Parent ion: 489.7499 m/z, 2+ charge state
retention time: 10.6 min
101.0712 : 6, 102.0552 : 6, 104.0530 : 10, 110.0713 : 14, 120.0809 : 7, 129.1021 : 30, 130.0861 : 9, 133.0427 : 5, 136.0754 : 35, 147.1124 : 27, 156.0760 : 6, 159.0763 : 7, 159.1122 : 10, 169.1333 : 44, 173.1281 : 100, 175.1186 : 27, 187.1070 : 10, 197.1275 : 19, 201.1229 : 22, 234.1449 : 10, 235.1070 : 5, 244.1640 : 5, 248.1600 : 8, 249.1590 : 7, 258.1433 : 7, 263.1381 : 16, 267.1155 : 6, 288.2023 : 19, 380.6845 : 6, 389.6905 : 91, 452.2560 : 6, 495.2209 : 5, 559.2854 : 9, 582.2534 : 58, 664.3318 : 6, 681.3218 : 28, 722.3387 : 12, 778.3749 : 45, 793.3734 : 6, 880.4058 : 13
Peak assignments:
- y1, 147.1124
- y2, 234.1449
- y4, 495.2209
- y5, 582.2534
- y6, 681.3218
- y7, 778.3749
- y7 2+, 389.6905
- b2, 201.1229
- y1-H2O, 129.1021
- y1-NH3, 130.0861
- y7-H2O 2+, 380.6845
- a2, 173.1281
- internal VS-CO, 159.1122
- internal PV-CO, 169.1333
- internal VS, 187.1070
- internal PV, 197.1275
- Imm-C(cam), 133.0427
What it could be:
1. SLPVSC(cam)TSK: very strong
PTMs: carbamidomethylation on C6
Chemical formula: C40H71N11O15S
Monoisotopic mass: 977.4852 Da
Precursor error: +0.1 ppm
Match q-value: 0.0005
Neutral mass: 977.485 Da

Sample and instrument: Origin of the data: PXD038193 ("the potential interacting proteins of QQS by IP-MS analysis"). Sample source (organism): Arabidopsis thaliana. Experimental condition: material: anthers; time: flower stage 12-15; genotype: wild type; extract: anti-FLAG immunoprecipitation. Enzyme used for proteolysis: trypsin. Which instrument and fragmentation? LTQ and HCD.